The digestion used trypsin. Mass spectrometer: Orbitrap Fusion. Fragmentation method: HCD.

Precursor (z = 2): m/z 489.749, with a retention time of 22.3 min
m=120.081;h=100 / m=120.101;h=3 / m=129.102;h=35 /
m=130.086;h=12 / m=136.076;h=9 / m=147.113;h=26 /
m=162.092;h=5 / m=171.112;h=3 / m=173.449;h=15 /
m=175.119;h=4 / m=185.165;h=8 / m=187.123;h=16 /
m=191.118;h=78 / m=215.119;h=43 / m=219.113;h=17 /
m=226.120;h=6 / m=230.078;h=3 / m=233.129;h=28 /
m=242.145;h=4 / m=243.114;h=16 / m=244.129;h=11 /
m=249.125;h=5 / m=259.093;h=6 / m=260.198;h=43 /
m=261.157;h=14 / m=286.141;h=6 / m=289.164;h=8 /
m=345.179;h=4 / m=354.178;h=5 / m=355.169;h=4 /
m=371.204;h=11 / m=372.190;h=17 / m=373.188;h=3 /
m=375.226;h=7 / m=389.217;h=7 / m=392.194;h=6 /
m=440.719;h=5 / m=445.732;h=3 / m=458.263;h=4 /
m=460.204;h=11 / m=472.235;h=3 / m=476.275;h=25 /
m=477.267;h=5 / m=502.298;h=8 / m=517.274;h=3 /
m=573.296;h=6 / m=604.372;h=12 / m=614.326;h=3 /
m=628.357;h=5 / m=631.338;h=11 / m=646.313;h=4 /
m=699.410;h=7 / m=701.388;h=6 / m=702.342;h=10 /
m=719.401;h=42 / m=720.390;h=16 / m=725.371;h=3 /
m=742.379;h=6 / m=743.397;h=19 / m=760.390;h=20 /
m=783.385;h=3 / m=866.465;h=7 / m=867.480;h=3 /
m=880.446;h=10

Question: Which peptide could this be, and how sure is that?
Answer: AFEELQNK - high, 99%

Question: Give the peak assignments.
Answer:
m/z 120.081: imm F
m/z 191.118: a2
m/z 129.102: y1-H2O
m/z 147.113: y1
m/z 760.390: y6
m/z 219.113: b2
m/z 372.190: y3-NH3
m/z 261.157: y2
m/z 130.086: y1-NH3
m/z 631.338: y5
m/z 244.129: y2-NH3
m/z 371.204: y3-H2O
m/z 502.298: y4
m/z 389.217: y3
m/z 742.379: y6-H2O
m/z 614.326: y5-NH3

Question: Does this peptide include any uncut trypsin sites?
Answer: It has none.

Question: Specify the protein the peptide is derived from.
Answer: DHHA1 domain protein (HMPREF0397_1870, D5RF85), residues 37 to 44.

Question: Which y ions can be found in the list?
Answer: y1, y2, y3, y4, y5 and y6.

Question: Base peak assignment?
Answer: The identity of the m/z 120.081 peak is imm F: the immonium ion of phenylalanine.